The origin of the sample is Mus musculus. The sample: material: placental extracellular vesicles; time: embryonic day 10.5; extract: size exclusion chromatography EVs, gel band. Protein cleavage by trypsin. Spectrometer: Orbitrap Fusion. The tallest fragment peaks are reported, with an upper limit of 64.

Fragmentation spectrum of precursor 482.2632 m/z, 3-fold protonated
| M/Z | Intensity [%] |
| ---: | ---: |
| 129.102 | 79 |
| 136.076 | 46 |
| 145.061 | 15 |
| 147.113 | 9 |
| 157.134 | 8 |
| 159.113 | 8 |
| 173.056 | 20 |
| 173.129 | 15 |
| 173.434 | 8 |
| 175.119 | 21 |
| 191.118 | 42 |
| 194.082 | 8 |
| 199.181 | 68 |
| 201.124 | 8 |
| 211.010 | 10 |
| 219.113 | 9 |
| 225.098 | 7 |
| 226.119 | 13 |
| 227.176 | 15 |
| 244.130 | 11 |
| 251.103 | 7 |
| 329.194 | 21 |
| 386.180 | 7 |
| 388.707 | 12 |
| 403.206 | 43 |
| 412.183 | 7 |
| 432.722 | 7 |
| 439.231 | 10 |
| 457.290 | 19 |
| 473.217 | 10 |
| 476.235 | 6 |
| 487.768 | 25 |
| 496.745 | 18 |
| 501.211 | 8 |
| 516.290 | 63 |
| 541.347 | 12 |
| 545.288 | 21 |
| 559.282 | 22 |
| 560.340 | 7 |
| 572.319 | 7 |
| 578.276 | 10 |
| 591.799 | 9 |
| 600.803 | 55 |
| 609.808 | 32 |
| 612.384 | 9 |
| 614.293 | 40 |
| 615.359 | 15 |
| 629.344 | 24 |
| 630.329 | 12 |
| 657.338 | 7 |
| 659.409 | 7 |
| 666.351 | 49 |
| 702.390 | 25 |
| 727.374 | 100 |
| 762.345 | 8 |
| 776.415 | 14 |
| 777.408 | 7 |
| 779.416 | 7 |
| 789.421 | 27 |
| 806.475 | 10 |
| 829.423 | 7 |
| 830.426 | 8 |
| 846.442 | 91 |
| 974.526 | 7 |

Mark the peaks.
175.119 -> y(1)+; 403.206 -> y(3)+; 516.290 -> y(4)+; 615.359 -> y(5)+; 702.390 -> y(6)+; 789.421 -> y(7)+; 846.442 -> y(8)+; 487.768 -> y(9)++; 545.288 -> y(10)++; 609.808 -> y(11)++; 666.351 -> y(12)++; 227.176 -> b(2)+; 830.426 -> b(8)+; 386.180 -> y(3)-NH3+; 829.423 -> y(8)-NH3+; 600.803 -> y(11)-H2O++; 657.338 -> y(12)-H2O++; 199.181 -> a(2)+; 145.061 -> int. GS; 244.130 -> int. DK

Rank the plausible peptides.
LLEDKGSSVLNNR
Est. probability: 99%
Alternatives: none